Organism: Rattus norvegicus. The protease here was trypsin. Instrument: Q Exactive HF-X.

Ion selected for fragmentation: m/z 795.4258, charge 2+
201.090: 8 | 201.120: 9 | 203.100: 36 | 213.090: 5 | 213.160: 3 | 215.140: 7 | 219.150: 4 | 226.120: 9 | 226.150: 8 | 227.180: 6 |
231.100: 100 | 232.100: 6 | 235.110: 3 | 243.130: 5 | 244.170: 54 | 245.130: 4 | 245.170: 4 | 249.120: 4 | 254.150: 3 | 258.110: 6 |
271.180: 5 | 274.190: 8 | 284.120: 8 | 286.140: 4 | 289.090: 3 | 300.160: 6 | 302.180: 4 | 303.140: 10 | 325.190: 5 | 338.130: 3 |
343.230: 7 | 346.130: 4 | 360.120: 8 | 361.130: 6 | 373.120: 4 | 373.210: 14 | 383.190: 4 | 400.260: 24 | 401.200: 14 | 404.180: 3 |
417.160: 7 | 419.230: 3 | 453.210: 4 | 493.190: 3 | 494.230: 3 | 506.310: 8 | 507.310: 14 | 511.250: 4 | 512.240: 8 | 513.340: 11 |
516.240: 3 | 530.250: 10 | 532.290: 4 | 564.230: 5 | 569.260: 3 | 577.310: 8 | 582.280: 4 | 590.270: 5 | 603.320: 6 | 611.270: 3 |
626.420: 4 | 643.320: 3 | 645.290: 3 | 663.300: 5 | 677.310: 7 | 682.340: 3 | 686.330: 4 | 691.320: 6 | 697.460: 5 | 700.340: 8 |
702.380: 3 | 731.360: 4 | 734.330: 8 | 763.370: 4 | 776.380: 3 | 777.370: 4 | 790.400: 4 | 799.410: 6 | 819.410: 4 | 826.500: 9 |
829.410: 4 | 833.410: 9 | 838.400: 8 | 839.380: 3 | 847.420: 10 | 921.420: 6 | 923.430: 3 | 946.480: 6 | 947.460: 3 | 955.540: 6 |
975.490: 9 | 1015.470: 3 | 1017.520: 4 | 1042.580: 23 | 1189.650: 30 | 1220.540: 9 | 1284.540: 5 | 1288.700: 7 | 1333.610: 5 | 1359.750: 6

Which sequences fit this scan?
{"TEAVFSEEALIGVPK": "high"}

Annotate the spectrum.
203.100,a2
213.090,b2-H2O
231.100,b2
244.170,y2
254.150,internal-GVP
284.120,b3-H2O
343.230,y3
373.210,a4
383.190,b4-H2O
400.260,y4
401.200,b4
417.160,internal-SEEA
493.190,internal-FSEE
513.340,y5
626.420,y6
697.460,y7
826.500,y8
955.540,y9
1042.580,y10
1189.650,y11
1288.700,y12
1359.750,y13

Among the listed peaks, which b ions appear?
b2 and b4.